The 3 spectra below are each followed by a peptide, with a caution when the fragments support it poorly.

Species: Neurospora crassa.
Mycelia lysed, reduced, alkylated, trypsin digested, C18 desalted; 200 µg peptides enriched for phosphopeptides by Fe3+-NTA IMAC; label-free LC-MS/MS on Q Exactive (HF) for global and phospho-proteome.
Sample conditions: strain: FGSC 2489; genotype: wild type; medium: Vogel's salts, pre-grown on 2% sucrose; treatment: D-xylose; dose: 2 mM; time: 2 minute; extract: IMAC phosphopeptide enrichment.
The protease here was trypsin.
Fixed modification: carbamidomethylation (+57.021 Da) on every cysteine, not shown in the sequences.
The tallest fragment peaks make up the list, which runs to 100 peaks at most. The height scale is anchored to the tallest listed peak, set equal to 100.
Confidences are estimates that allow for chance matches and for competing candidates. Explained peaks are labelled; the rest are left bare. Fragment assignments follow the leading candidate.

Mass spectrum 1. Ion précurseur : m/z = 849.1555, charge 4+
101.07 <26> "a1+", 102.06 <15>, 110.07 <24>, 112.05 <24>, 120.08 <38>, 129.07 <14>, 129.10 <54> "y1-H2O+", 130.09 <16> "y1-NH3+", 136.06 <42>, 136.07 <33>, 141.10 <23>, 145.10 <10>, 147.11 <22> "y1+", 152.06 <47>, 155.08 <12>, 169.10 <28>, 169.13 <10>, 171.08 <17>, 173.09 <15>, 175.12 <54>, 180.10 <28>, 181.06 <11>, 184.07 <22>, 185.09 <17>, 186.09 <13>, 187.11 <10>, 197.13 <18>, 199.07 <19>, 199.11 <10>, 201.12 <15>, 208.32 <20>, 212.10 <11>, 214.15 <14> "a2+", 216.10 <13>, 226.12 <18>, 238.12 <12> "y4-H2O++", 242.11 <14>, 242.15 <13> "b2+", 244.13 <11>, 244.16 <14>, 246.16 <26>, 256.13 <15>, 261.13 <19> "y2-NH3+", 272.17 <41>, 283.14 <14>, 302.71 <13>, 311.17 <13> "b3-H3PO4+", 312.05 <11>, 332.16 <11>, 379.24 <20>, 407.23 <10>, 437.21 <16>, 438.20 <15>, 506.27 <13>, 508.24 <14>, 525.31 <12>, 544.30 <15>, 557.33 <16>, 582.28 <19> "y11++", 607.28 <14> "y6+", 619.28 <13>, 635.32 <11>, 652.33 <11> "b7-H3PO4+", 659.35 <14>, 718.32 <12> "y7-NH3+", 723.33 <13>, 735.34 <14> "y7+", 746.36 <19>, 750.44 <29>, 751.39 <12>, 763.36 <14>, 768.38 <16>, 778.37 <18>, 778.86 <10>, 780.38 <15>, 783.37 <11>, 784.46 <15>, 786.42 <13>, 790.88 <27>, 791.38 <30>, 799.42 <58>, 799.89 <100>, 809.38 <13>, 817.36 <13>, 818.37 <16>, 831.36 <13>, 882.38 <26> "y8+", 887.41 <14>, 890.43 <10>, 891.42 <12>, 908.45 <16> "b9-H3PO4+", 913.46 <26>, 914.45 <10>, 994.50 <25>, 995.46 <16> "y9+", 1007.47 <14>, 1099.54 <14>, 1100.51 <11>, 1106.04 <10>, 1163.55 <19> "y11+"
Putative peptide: QLS(ph)IGNGQQIPGPGQASQTSLSPAIM(ox)QGGSQMK with an M+1 precursor 70% or other 30%
Measured neutral mass: 3392.593 Da (M+1 peak)

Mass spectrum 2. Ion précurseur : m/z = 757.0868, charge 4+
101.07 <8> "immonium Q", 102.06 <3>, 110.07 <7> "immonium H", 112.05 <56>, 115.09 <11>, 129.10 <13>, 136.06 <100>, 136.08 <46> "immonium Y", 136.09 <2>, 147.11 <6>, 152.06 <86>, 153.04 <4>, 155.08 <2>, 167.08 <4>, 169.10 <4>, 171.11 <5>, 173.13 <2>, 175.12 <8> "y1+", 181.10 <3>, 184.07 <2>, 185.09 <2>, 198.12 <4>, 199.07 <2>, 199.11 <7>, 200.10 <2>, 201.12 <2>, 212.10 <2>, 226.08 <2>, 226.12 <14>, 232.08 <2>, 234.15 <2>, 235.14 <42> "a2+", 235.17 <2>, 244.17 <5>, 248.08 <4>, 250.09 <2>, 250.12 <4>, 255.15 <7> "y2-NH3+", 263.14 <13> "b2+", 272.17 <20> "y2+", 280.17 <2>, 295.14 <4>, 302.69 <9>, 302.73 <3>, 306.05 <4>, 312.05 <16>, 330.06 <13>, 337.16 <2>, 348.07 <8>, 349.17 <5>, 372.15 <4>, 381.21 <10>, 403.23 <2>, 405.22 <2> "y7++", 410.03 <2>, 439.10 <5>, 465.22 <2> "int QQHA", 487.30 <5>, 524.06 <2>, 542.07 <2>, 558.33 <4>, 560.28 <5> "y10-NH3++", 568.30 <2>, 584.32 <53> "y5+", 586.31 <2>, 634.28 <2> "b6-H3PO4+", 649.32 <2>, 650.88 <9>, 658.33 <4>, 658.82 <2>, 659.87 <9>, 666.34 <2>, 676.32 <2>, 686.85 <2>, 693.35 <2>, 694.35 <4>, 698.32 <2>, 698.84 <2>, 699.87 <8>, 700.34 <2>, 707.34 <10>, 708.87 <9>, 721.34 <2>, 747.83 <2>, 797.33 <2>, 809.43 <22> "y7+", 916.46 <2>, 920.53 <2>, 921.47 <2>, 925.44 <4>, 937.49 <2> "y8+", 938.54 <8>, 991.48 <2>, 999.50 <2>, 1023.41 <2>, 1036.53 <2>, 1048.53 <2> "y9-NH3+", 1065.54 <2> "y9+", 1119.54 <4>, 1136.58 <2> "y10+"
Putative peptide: YVTSNS(ph)PTS(ph)PTTVQQHAQQPQPSQPR with an M+1 precursor 30% or YVTSNS(ph)PTSPTT(ph)VQQHAQQPQPSQPR with an M+1 precursor 10% or YVTS(ph)NSPTS(ph)PTTVQQHAQQPQPSQPR with an M+1 precursor 10% or YVTSNS(ph)PTSPT(ph)TVQQHAQQPQPSQPR with an M+1 precursor 5% or other 45%
Measured neutral mass: 3024.318 Da (M+1 peak)

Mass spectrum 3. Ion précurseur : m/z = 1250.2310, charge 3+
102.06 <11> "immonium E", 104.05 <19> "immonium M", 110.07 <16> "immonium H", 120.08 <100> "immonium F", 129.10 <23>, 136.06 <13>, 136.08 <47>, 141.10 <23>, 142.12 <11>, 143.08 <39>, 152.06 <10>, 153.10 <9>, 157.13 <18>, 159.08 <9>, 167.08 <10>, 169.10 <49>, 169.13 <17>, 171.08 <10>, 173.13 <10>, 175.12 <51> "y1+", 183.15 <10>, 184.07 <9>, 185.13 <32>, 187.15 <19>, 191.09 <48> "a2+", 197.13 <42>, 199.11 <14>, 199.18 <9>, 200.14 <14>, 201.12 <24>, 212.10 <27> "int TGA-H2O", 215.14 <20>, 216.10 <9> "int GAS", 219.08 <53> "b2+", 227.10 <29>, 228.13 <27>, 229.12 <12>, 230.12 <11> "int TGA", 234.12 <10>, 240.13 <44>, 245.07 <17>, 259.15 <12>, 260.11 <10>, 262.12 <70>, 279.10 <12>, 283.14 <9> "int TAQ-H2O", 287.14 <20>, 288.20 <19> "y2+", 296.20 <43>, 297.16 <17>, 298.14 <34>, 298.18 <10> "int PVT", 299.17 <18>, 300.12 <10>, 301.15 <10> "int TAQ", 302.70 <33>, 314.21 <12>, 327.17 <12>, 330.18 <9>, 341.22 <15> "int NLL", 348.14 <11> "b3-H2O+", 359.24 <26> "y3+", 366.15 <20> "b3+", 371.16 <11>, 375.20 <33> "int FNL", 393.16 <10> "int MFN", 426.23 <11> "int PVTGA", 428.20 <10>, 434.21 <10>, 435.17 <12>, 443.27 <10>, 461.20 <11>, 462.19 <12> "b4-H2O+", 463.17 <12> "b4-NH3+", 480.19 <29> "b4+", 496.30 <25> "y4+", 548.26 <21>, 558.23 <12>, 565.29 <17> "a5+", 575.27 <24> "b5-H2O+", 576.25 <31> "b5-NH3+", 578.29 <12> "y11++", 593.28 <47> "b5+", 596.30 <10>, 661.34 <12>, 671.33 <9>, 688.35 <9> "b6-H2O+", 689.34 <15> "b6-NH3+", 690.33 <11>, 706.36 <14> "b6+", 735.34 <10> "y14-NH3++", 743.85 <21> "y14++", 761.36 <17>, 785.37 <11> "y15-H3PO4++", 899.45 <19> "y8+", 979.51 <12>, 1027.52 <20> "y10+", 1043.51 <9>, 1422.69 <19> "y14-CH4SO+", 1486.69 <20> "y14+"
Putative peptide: SMFNLLCVSETAQSPVTGAST(ph)PM(ox)SQGASANMHALR with an M+1 precursor 65% or SMFNLLCVSETAQS(ph)PVTGASTPM(ox)SQGASANMHALR with an M+1 precursor 10% or SMFNLLCVSETAQSPVTGAS(ph)TPM(ox)SQGASANMHALR with an M+1 precursor 5% or other 20%
Measured neutral mass: 3747.671 Da (M+1 peak)